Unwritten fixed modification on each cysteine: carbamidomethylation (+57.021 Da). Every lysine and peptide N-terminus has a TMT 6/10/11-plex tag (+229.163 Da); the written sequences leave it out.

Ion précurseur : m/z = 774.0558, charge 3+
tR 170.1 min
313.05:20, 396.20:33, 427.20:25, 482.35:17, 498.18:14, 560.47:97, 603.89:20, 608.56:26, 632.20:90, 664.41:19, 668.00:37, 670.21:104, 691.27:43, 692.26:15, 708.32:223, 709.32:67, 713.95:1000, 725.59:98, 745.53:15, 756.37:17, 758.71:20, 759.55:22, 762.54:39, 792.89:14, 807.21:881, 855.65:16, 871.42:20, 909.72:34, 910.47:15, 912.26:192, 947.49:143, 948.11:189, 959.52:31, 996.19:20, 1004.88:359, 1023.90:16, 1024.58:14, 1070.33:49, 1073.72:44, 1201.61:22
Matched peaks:
| m/z | ion |
|---|---|
| 313.05 | y2 |
| 396.20 | b2-H2O |
| 427.20 | y3 |
| 560.47 | b10++ |
| 668.00 | b12++ |
| 691.27 | y6-NH3 |
| 692.26 | y6-NH3 iso1 |
| 708.32 | y6 |
| 709.32 | y6 iso1 |
| 725.59 | b13++ |
| 807.21 | b14++ |
| 871.42 | y7 |
| 912.26 | b16++ |
| 947.49 | b17++ |
| 1004.88 | b18++ |
| 1070.33 | b19++ |
| 1201.61 | y10 |
Possible peptides:
1. AIQVHGGAGVSQDYPLANMY 99%
Error: -2.8 ppm
Organism: Rattus norvegicus
Residues the ladder does not order: A1-V10, S11-Q12, P15-L16

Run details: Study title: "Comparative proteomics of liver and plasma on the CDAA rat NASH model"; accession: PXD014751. The sample was prepared from Rattus norvegicus. Rats were fed a choline-deficient L-amino acid-defined (CDAA) diet with cholesterol to induce NASH or a choline-supplemented (CSAA) control diet, and liver and plasma were profiled by TMT proteomics at 12 weeks to find fibrosis-predictive plasma biomarkers. Healthy and diseased animals were distributed equally across TMT plexes, and the results were integrated with liver RNA-Seq and histology. The sample: strain: Han Wistar (RjHan:WI); time: 12 weeks on diet; diet: CDAA and CSAA animals mixed in one TMT plex. Protein cleavage by trypsin. The peptide ions were fragmented by CID; the mass spectrometer was Orbitrap Fusion Lumos. MS2 resolution: low (0.5 m/z tolerance).